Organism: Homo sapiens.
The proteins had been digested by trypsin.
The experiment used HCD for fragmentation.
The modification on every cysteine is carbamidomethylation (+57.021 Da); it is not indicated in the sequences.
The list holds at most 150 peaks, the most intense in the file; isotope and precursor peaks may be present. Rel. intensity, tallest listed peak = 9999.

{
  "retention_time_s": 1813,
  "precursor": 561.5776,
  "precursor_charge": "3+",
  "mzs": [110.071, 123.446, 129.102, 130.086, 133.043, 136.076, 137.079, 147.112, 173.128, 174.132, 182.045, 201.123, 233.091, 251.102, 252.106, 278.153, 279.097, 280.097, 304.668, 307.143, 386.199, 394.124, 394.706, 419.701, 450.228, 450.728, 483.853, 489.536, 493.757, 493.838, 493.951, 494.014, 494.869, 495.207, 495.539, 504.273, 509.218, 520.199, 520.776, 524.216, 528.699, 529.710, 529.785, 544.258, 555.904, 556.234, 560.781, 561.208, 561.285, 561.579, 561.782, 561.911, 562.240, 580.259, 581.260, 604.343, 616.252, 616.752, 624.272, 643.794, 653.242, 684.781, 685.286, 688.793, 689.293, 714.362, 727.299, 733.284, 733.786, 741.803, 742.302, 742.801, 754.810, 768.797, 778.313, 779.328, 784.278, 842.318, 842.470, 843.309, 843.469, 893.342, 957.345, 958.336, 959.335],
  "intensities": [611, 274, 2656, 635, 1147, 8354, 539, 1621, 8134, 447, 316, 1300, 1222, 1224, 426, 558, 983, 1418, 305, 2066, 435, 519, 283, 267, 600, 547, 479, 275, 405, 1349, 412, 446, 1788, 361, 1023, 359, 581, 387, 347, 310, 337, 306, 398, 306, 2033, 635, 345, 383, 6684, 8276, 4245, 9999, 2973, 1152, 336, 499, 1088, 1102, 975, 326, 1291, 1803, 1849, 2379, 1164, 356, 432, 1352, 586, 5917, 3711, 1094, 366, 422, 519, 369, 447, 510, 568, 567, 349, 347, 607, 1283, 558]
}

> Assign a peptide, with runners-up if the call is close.
#1 SLNHRYQMGCECK, probability 99%

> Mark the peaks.
H immonium at 110.071, y1-H2O at 129.102, y1-NH3 at 130.086, C(cam) immonium at 133.043, Y immonium at 136.076, Y immonium isotope at 137.079, y1 at 147.112, a2 at 173.128, a2 isotope at 174.132, b2 at 201.123, b5 2+ at 304.668, y2 at 307.143, b6 2+ at 386.199, b7 2+ at 450.228, b7 2+ isotope at 450.728, y11 3+ at 494.869, y11 3+ isotope at 495.207, b9 2+ at 544.258, precursor-NH3 3+ at 555.904, precursor-NH3 3+ isotope at 556.234, precursor 3+ at 561.579, precursor 3+ isotope at 561.911, y9 2+ at 616.252, y9 2+ isotope at 616.752, b10 2+ at 624.272, y5 at 653.242, y10 2+ at 684.781, y10 2+ isotope at 685.286, b11 2+ at 688.793, b11 2+ isotope at 689.293, y11-NH3 2+ at 733.284, y11-NH3 2+ isotope at 733.786, y11 2+ at 741.803, y11 2+ isotope at 742.302, y11 2+ 2nd isotope at 742.801, y6 at 784.278